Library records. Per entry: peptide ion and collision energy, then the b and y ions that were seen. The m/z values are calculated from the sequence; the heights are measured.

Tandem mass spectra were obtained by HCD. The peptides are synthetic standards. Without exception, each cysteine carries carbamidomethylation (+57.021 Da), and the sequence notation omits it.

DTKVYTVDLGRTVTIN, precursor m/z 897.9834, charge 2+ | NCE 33
133.061 90 (y1)
217.082 70 (b2)
246.145 70 (y2)
345.177 380 (b3)
347.193 30 (y3)
444.245 999 (b4)
607.309 190 (b5)
624.833 20 (b11^2+)
675.357 60 (b12^2+)
703.410 40 (y6)
708.356 80 (b6)
724.891 50 (b13^2+)
760.431 230 (y7)
775.415 80 (b14^2+)
789.946 60 (y14^2+)
807.425 50 (b7)
831.957 60 (b15^2+)
840.470 30 (y15^2+)
873.515 509 (y8)
922.452 50 (b8)
988.542 410 (y9)
1087.611 330 (y10)
1188.658 599 (y11)
1248.658 20 (b11)
1351.722 969 (y12)
1448.774 40 (b13)
1450.790 320 (y13)
1549.822 20 (b14)

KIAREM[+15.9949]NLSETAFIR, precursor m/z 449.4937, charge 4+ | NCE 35
175.119 350 (y1)
218.139 70 (y3^2+)
242.186 20 (b2)
253.658 20 (y4^2+)
288.203 430 (y2)
304.182 10 (y5^2+)
373.205 30 (b6^2+)
430.226 330 (b7^2+)
435.271 999 (y3)
469.325 10 (b4)
486.768 200 (b8^2+)
506.309 539 (y4)
530.284 160 (b9^2+)
594.806 90 (b10^2+)
598.367 20 (b5)
607.356 260 (y5)
645.330 20 (b11^2+)
736.399 70 (y6)
745.403 20 (b6)
823.431 10 (y7)
859.445 50 (b7)
972.530 20 (b8)
1059.562 10 (b9)

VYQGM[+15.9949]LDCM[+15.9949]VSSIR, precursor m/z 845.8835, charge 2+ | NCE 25
175.119 250 (y1)
263.139 320 (b2)
288.203 120 (y2)
375.235 300 (y3)
391.198 320 (b3)
448.219 100 (b4)
462.267 649 (y4)
548.760 20 (y9^2+)
561.336 170 (y5)
595.254 140 (b5)
622.278 70 (y10^2+)
650.788 70 (y11^2+)
708.371 200 (y6)
714.818 999 (y12^2+)
796.349 490 (y13^2+)
823.365 90 (b7)
868.402 410 (y7)
983.428 749 (y8)
1096.513 529 (y9)
1130.432 50 (b9)
1229.500 110 (b10)
1243.548 180 (y10)
1300.569 929 (y11)
1316.532 40 (b11)
1403.564 10 (b12)
1428.628 180 (y12)
1516.648 20 (b13)

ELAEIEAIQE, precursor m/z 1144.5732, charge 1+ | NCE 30
148.060 20 (y1)
243.134 350 (b2)
276.119 180 (y2)
314.171 889 (b3)
389.203 50 (y3)
443.214 999 (b4)
460.240 30 (y4)
556.298 410 (b5)
685.340 300 (b6)
756.377 440 (b7)
869.461 60 (b8)

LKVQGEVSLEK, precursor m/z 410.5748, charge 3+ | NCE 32
147.113 350 (y1)
238.639 40 (y4^2+)
242.186 140 (b2)
276.155 440 (y2)
288.174 20 (y5^2+)
328.192 20 (b6^2+)
341.255 60 (b3)
389.239 260 (y3)
469.313 20 (b4)
476.271 999 (y4)
526.335 40 (b5)
558.817 150 (y10^2+)
575.340 390 (y5)
655.377 150 (b6)
704.383 40 (y6)
754.446 20 (b7)
761.404 150 (y7)
841.478 20 (b8)
889.463 70 (y8)
988.531 40 (y9)

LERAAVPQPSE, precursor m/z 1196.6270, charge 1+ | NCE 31
332.145 849 (y3)
399.235 280 (b3)
470.272 110 (b4)
541.309 180 (b5)
557.257 999 (y5)
640.378 609 (b6)
656.325 130 (y6)
865.489 320 (b8)
954.500 709 (y9)
1049.574 140 (b10)

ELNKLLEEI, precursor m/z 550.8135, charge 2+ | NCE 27
132.102 689 (y1)
243.134 999 (b2)
261.145 170 (y2)
356.224 80 (b6^2+)
357.177 20 (b3)
390.187 80 (y3)
420.745 20 (b7^2+)
485.272 170 (b4)
503.271 40 (y4)
598.356 230 (b5)
616.355 30 (y5)
711.440 150 (b6)
744.450 80 (y6)
840.483 280 (b7)
858.493 360 (y7)
969.525 230 (b8)
971.577 20 (y8)

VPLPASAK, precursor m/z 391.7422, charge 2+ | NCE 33
147.113 50 (y1)
197.128 110 (b2)
218.150 40 (y2)
237.140 100 (y5^2+)
305.182 150 (y3)
342.208 110 (y7^2+)
376.219 60 (y4)
473.272 999 (y5)
586.356 120 (y6)
683.409 90 (y7)

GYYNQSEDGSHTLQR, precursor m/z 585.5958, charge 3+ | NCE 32
175.119 309 (y1)
221.092 412 (b2)
303.178 227 (y2)
327.688 124 (y5^2+)
371.204 21 (y6^2+)
384.155 103 (b3)
399.714 381 (y7^2+)
416.262 288 (y3)
457.228 340 (y8^2+)
498.198 62 (b4)
517.309 505 (y4)
521.749 258 (y9^2+)
565.265 999 (y10^2+)
629.295 319 (y11^2+)
654.368 360 (y5)
686.316 773 (y12^2+)
741.400 134 (y6)
767.848 566 (y13^2+)
798.422 515 (y7)
913.449 422 (y8)
1042.491 258 (y9)
1129.523 515 (y10)
1257.582 41 (y11)

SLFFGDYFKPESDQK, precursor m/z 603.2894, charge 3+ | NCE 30
147.113 90 (y1)
201.123 579 (b2)
275.171 300 (y2)
348.192 130 (b3)
352.167 50 (y6^2+)
416.214 10 (y7^2+)
477.230 80 (y4)
489.748 20 (y8^2+)
571.280 110 (y9^2+)
628.793 90 (y10^2+)
657.304 729 (y11^2+)
703.326 739 (y6)
730.838 839 (y12^2+)
804.372 999 (y13^2+)
831.421 230 (y7)
978.489 170 (y8)
1141.552 70 (y9)
1256.579 20 (y10)
1313.601 150 (y11)